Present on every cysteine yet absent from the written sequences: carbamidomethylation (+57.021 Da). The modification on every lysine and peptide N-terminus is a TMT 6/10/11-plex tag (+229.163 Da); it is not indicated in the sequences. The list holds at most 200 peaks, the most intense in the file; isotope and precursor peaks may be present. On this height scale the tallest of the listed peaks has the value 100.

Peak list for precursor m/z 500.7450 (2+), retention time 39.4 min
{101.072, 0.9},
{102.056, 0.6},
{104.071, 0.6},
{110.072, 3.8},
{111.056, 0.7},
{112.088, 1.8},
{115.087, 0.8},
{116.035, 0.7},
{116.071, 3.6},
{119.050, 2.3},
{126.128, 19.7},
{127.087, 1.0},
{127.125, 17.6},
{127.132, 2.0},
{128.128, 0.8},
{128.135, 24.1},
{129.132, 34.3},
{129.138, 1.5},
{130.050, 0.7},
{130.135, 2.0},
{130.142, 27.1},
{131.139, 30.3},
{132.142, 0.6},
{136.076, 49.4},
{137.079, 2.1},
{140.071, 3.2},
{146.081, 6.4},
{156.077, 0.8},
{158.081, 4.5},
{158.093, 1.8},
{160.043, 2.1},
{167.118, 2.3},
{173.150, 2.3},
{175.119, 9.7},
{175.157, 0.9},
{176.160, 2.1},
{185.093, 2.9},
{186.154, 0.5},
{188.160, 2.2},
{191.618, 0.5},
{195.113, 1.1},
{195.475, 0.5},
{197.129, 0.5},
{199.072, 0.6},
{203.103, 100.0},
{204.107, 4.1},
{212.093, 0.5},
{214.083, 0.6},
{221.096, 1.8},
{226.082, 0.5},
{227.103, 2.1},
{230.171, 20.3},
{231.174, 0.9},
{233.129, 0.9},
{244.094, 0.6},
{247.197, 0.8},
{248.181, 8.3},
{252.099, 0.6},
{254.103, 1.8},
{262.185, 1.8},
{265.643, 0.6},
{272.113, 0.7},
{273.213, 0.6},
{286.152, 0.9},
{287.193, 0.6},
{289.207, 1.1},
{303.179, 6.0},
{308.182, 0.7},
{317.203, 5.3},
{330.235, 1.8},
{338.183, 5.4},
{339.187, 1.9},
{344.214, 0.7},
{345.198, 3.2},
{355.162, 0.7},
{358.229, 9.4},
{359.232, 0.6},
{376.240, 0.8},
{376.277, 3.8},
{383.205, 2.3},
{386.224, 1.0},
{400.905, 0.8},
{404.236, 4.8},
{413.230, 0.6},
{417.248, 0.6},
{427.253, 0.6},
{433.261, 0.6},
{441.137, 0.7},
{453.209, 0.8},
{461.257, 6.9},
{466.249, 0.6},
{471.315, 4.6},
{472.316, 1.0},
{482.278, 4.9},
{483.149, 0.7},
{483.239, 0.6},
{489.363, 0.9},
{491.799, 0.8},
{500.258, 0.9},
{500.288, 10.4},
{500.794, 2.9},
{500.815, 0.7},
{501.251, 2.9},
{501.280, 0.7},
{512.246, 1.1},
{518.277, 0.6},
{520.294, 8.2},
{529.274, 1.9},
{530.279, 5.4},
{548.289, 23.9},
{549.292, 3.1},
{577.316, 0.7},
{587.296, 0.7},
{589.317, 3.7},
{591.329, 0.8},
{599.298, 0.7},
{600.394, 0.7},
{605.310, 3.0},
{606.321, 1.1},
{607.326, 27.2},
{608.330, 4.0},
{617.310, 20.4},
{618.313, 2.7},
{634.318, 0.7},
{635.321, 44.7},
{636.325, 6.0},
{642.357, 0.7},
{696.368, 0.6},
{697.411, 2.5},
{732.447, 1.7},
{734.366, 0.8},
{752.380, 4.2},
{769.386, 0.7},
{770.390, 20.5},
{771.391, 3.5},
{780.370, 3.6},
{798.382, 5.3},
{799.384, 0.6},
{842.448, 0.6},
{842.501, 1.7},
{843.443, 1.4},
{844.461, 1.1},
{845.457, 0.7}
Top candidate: SSGSSYPS (0.98)
Molecular formula: C39[13C]4H66N9[15N]O17; Error: +4.2 ppm; Bonds covered: 6 of 7; Protein's organism: Sus scrofa; Measured neutral mass: 999.475 Da; Peptide ends: one end was not made by the enzyme; Order not fixed by the main ion series: P7-S8
Identified fragments: tag reporter at 126.128, tag reporter at 127.125, tag reporter at 127.132, tag reporter at 128.128, tag reporter at 128.135, tag reporter at 129.132, tag reporter at 129.138, tag reporter at 130.135, tag reporter at 130.142, tag reporter at 131.139, tag reporter M+1 at 132.142, immonium Y at 136.076, immonium Y M+1 at 137.079, y2-18 at 185.093, y2 at 203.103, y2 M+1 at 204.107, whole tag at 230.171, whole tag M+1 at 231.174, a1 at 289.207, b1 at 317.203, a2 at 376.240, b2-18 at 386.224, b2 at 404.236, a3 at 433.261, b3 at 461.257, a4 at 520.294, b4-18 at 530.279, b4 at 548.289, b4 M+1 at 549.292, a5 at 607.326, a5 M+1 at 608.330, b5-18 at 617.310, b5-18 M+1 at 618.313, b5 at 635.321, b5 M+1 at 636.325, a6 at 770.390, a6 M+1 at 771.391, b6-18 at 780.370, b6 at 798.382, b6 M+1 at 799.384

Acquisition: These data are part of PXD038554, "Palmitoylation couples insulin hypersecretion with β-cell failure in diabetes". Material from Mus musculus was analysed. Islet lysates blocked with MMTS, palmitoylated proteins captured on thiopropyl-sepharose with hydroxylamine cleavage (acyl-RAC), trypsin digested, TMT10plex labelled, nano-LC-MS/MS on Q Exactive HF. The protease used was trypsin. Run on Q Exactive HF.